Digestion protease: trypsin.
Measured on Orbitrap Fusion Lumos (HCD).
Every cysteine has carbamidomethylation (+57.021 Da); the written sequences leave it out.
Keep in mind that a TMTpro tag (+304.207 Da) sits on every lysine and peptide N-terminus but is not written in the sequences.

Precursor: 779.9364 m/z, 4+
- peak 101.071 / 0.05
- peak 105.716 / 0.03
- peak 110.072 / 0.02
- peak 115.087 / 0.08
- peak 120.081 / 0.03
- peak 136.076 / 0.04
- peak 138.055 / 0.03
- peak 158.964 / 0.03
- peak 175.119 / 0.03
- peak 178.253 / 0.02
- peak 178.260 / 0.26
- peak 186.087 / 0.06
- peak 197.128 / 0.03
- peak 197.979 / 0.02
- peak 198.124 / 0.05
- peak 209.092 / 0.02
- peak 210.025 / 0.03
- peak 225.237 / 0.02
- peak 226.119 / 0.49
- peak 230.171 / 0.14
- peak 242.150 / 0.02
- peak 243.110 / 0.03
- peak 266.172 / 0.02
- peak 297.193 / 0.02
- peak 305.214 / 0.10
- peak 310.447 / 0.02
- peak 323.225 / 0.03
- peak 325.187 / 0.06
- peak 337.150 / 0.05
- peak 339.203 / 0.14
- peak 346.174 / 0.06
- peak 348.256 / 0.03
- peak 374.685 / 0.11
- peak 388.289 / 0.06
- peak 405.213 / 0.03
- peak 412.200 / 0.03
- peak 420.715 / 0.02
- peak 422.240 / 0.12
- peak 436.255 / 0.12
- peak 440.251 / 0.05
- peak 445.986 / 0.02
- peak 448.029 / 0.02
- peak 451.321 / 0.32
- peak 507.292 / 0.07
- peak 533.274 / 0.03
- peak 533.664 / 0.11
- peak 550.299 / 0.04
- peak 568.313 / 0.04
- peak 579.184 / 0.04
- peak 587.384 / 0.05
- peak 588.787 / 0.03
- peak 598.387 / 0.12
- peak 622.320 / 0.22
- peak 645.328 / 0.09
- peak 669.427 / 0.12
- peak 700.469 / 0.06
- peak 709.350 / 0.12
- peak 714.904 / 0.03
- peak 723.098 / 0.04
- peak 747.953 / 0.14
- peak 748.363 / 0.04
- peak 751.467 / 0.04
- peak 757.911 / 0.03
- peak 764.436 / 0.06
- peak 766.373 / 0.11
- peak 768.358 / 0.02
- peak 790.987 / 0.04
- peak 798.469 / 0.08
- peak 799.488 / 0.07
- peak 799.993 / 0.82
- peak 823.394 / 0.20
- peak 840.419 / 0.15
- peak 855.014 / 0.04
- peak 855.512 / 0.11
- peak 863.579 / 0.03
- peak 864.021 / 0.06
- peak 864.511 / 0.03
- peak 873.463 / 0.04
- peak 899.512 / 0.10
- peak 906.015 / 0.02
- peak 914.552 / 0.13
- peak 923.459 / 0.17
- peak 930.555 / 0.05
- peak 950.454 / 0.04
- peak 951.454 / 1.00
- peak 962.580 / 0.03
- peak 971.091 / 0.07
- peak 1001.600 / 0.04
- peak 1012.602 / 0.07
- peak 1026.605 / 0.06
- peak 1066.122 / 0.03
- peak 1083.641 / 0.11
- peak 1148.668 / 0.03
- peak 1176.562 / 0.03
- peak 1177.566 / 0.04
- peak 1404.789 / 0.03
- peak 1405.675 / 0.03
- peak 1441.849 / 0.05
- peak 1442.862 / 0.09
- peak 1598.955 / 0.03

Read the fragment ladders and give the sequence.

For precursor m/z 779.9364 and charge 4+: neutral mass 3115.716 Da.

From the C-terminus, the y series, with water plus one proton (19.018) as its origin:
y1 451.321: +432.303 = K(+304.21)
y2 598.387: +147.066 = F
y3 669.427: +71.040 = A
y4 798.469: +129.042 = E
y5 899.512: +101.043 = T
y6 1012.602: +113.090 = L/I
MH+ minus the last y ion: 2104.12 = a gap of unknown composition

b ions: N-terminus first, starting mass one proton (1.007):
b1 436.255: +435.248 = M with the terminal +304.21
b2 507.292: +71.037 = A
b3 622.320: +115.028 = D
b4 709.350: +87.030 = S
b5 766.373: +57.023 = G
b6 823.394: +57.021 = G
b7 951.454: +128.060 = Q
b9 1176.562: +225.108 = possibly P + Q (order not shown)

b 1176.562 plus y 1012.602 differs from the neutral mass plus two protons by 928.57 = a gap of unknown composition

Putting the steps together: MADSGGQ[gap 225.108][gap 928.57]LTEAFK. This is not a full sequence. I and L are not distinguished.

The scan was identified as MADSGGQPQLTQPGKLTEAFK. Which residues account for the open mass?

PQ accounts for the 225.108 gap (calc. 225.111).
LTQPGK[TMTpro] accounts for the 928.57 gap (calc. 928.567).
The whole peptide comes to 3115.716 Da, against 3115.716 measured.

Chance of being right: 99%
Peak identities: imm(Q) 101.071, imm(F) 120.081, int GQ 186.087, int QP-CO 198.124, int QP 226.119, int QL 242.150, int GGQ 243.110, tag ion 305.214, int PQL 339.203, b1 436.255, int PQLT 440.251, y1 451.321, b2 507.292, y9+++ 533.664, int PQLTQ 568.313, int PGK 587.384, y2 598.387, b3 622.320, y3 669.427, int PGKL 700.469, b4 709.350, b5-H2O 748.363, y8++ 751.467, b5 766.373, y9-H2O++ 790.987, y4 798.469, y9++ 799.993, b6 823.394, y10-H2O++ 855.014, y10-NH3++ 855.512, y10++ 864.021, y5 899.512, y11++ 914.552, a7 923.459, int PGKLTE 930.555, b7 951.454, y12-NH3++ 962.580, y12++ 971.091, y6 1012.602, y13-NH3++ 1026.605, y14++ 1083.641, b9 1176.562, b9 M+1 1177.566